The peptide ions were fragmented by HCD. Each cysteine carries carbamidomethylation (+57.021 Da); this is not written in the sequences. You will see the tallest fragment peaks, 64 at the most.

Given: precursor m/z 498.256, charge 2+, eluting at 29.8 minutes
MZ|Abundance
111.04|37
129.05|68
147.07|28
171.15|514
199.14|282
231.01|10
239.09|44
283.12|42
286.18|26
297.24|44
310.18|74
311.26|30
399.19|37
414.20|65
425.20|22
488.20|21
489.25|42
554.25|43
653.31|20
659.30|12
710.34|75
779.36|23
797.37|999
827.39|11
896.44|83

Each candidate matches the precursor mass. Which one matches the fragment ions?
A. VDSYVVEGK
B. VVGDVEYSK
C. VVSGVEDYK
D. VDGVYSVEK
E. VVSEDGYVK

Best fit: C
Looking at matched b and y ions, we get 1 for A, 4 for B, 10 for C, 1 for D and 6 for E.

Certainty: 99%
Fragment assignments: 310.18: y2, 425.20: y3, 554.25: y4, 653.31: y5, 710.34: y6, 797.37: y7, 399.19: y7++, 896.44: y8, 199.14: b2, 286.18: b3, 779.36: y7-H2O, 171.15: a2, 489.25: prec-H2O++